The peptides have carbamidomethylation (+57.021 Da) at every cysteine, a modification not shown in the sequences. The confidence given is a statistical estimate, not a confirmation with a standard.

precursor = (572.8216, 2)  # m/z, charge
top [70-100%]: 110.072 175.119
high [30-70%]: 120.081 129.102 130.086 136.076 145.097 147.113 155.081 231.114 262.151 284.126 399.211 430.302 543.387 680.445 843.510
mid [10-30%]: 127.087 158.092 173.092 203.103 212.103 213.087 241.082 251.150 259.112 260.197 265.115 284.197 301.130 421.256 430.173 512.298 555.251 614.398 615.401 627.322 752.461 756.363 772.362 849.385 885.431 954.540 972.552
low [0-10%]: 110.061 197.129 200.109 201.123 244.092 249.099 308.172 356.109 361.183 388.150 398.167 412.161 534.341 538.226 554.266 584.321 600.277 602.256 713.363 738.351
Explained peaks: y1 at 147.11; y2 at 260.20; y4 at 430.30; y5 at 543.39; y6 at 680.45; y7 at 843.51; y8 at 972.55; b2 at 173.09; b5 at 602.26; b7 at 772.36; y1-H2O at 129.10; y1-NH3 at 130.09; y8-H2O at 954.54; b2-H2O at 155.08; b3-H2O at 284.13; a2 at 145.10; int(HL) at 251.15; int(LGL) at 284.20; int(YH) at 301.13; int(HLG) at 308.17; int(EYH-H2O) at 412.16; int(HLGL) at 421.26; int(EYH) at 430.17; imm H at 110.07; imm Y at 136.08
Candidate sequences:
  ATEYHLGLLK	0.99
PTMs: none
Elemental formula: C53H85N13O15
Precursor error: -0.1 ppm
Intensity explained: 53%
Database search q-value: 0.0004
Precursor neutral mass: 1143.629 Da
Order taken from the database: A1-T2

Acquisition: Species listed for the study: Spodoptera frugiperda and Trichoplusia ni. Conditions of this sample: strain: Sf21; material: cells; extract: tryptic peptides, high pH reversed-phase prefractionated; method: MaxQuant Andromeda peak list, HCD FTMS. Protein digestion was performed with trypsin. Charge deconvolution was applied to those fragments whose charge was readable.